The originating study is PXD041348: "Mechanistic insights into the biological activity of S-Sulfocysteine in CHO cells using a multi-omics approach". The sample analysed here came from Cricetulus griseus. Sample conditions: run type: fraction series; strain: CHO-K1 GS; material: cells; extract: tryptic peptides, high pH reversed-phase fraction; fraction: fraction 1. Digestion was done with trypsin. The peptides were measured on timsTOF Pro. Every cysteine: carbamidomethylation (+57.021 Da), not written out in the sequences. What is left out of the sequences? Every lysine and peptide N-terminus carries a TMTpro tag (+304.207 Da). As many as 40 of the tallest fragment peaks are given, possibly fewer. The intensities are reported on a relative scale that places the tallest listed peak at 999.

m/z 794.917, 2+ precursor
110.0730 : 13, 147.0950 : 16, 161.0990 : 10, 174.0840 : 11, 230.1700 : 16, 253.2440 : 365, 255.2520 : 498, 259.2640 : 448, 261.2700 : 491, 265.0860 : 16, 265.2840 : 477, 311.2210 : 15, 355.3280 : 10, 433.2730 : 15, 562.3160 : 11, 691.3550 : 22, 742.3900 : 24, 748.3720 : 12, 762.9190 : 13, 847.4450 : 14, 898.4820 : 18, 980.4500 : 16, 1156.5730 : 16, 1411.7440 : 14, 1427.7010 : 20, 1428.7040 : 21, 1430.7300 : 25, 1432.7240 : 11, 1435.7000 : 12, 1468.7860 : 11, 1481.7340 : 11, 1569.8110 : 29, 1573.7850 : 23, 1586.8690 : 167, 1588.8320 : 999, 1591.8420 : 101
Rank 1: QEEGVCMK
Confidence: 90%
Modifications: only the fixed ones
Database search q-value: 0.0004
Taxon: Cricetulus griseus
Fragment assignments: 433.2730 = b1, 562.3160 = b2, 691.3550 = b3, 742.3900 = y3, 748.3720 = b4, 847.4450 = b5, 898.4820 = y5, 1156.5730 = y7, 1588.8320 = parent